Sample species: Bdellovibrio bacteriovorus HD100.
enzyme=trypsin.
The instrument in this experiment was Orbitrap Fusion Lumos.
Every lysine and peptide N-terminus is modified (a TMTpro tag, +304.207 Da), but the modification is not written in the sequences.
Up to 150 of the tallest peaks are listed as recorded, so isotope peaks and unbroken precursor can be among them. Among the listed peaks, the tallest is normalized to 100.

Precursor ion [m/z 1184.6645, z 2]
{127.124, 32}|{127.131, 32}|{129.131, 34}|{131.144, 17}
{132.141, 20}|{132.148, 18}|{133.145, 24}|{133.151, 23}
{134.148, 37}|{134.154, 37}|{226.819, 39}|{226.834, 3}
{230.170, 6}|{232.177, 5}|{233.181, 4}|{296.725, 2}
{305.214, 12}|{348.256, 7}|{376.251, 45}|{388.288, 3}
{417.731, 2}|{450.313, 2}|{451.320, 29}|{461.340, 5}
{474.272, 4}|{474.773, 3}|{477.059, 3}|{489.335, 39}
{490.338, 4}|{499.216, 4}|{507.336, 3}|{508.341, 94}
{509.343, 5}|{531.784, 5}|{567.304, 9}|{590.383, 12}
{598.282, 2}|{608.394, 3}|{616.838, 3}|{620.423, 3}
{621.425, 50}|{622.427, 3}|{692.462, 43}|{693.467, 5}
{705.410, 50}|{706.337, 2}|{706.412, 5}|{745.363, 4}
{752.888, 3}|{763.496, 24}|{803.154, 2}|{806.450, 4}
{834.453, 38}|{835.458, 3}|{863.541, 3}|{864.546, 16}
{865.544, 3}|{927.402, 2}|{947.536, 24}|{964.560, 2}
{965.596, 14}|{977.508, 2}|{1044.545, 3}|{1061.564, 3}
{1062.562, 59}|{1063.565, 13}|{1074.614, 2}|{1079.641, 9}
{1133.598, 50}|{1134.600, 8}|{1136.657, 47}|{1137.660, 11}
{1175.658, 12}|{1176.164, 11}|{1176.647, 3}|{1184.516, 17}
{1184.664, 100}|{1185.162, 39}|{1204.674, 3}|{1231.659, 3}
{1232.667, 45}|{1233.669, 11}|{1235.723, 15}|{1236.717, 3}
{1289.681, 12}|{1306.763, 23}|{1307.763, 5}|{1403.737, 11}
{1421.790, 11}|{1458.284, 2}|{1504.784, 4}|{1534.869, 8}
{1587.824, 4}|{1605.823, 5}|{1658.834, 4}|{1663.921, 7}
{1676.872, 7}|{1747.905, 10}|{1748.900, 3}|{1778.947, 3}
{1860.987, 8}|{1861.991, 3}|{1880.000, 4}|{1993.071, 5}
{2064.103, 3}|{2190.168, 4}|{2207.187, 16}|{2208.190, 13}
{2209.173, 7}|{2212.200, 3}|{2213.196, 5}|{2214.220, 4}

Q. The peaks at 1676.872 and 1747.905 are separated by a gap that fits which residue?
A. The difference is 71.033, which corresponds to alanine (A), residue mass 71.037.

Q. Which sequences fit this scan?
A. AITDELDAVGNTTAAIGK
Assignment confidence: almost certain, 99%

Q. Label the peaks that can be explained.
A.
127.124,reporter
127.131,reporter
129.131,reporter
131.144,reporter
132.141,reporter
132.148,reporter
133.145,reporter
133.151,reporter
134.148,reporter
134.154,reporter
305.214,cleaved tag
348.256,a1
376.251,b1
451.320,y1
461.340,a2
489.335,b2
490.338,b2+i
508.341,y2
509.343,y2+i
590.383,b3
621.425,y3
622.427,y3+i
692.462,y4
693.467,y4+i
705.410,b4
706.412,b4+i
763.496,y5
834.453,b5
835.458,b5+i
864.546,y6
865.544,y6+i
947.536,b6
965.596,y7
1044.545,b7-H2O
1062.562,b7
1063.565,b7+i
1079.641,y8
1133.598,b8
1134.600,b8+i
1136.657,y9
1137.660,y9+i
1175.658,precursor-H2O²⁺
1176.164,precursor-H2O²⁺+i
1184.664,precursor²⁺
1185.162,precursor²⁺+i
1204.674,a9
1232.667,b9
1233.669,b9+i
1235.723,y10
1236.717,y10+i
1289.681,b10
1306.763,y11
1307.763,y11+i
1403.737,b11
1421.790,y12
1504.784,b12
1534.869,y13
1587.824,b13-H2O
1605.823,b13
1663.921,y14
1676.872,b14
1747.905,b15
1748.900,b15+i
1778.947,y15
1860.987,b16
1861.991,b16+i
1880.000,y16
1993.071,y17